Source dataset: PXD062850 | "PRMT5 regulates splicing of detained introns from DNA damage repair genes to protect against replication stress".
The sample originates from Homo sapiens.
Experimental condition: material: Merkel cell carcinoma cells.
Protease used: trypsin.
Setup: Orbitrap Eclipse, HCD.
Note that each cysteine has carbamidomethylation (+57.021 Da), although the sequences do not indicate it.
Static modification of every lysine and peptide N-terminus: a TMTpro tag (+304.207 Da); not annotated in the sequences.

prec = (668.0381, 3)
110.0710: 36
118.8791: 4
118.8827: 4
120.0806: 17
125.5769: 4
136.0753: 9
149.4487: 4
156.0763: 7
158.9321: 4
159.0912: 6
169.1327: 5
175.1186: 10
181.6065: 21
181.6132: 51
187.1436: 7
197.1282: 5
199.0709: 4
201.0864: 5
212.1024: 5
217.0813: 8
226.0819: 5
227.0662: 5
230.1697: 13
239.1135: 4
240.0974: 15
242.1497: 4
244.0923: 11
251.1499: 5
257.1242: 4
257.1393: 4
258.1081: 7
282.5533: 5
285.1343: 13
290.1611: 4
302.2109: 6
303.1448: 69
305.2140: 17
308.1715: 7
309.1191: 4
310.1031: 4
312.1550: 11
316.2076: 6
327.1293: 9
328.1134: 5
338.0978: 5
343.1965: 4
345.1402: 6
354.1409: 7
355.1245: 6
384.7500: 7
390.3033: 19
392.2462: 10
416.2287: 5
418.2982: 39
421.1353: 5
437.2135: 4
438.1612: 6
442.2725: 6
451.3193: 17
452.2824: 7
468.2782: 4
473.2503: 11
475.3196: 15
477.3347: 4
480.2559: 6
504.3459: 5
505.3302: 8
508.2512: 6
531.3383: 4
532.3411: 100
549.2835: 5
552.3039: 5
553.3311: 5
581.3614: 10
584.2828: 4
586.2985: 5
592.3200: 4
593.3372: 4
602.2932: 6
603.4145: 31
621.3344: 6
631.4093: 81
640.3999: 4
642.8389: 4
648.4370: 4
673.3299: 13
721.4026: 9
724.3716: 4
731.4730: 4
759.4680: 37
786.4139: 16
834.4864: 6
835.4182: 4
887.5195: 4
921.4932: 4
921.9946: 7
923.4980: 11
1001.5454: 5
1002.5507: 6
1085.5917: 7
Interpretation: IGGVQQDTILAEGLHF
P(correct): 0.99
Mods: only the fixed ones; Cleavages seen: 13 of 15; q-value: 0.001; Source protein: Prohibitin-2 (PHB2, Q99623); Protein positions: 55-70; Species: Homo sapiens; Order not fixed by the main ion series: T8-I9, H15-F16
Ions assigned:
y2 303.14
y3 416.23
y4 473.25
y5 602.29
y6 673.33
y7 786.41
b1 418.30
b2 475.32
b3 532.34
b4 631.41
b5 759.47
b6 887.52
b7 1002.55
y2-H2O 285.13
y5-H2O 584.28
y10-H2O^2+ 549.28
b8-H2O 1085.59
a1 390.30
a3 504.35
a4 603.41
a5 731.47
prec^2+ 1001.55
internal-DT-H2O 199.07
internal-AE 201.09
internal-DT 217.08
internal-AEG-H2O 240.10
internal-QD 244.09
internal-LH 251.15
internal-QQ 257.12
internal-AEG 258.11
internal-GLH 308.17
internal-QDT-H2O 327.13
internal-QDT 345.14
internal-EGLH 437.21
Imm-H 110.07
Imm-F 120.08
whole tag 305.21